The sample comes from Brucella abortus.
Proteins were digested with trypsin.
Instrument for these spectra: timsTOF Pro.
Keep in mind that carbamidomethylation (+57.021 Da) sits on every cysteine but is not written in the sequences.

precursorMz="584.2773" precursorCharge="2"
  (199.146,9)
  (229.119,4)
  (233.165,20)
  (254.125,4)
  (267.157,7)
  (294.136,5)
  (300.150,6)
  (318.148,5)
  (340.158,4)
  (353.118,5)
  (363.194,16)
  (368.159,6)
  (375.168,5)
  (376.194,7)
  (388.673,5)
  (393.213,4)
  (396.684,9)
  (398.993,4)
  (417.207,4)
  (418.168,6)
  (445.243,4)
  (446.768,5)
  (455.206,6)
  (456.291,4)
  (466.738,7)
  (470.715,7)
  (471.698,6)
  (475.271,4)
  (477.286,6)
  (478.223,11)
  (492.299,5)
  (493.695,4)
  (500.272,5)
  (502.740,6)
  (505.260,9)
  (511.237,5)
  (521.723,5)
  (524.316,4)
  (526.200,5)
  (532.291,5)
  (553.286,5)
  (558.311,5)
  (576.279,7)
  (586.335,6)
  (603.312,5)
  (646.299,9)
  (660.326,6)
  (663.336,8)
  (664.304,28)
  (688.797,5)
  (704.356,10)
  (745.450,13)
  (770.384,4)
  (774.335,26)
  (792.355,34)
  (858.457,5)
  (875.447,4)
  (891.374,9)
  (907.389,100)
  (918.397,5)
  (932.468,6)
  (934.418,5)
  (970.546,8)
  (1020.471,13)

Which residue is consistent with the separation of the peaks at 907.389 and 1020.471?
Spacing 113.082 -> leucine or isoleucine (L/I), residue mass 113.084.

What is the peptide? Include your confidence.
1) FLDQWDTSR - firm

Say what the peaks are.
907.39 = y7; 792.36 = y6; 664.30 = y5; 233.17 = a2; 363.19 = y3; 1020.47 = y8; 478.22 = y4; 646.30 = y5-H2O; 396.68 = y6++; 229.12 = internal LD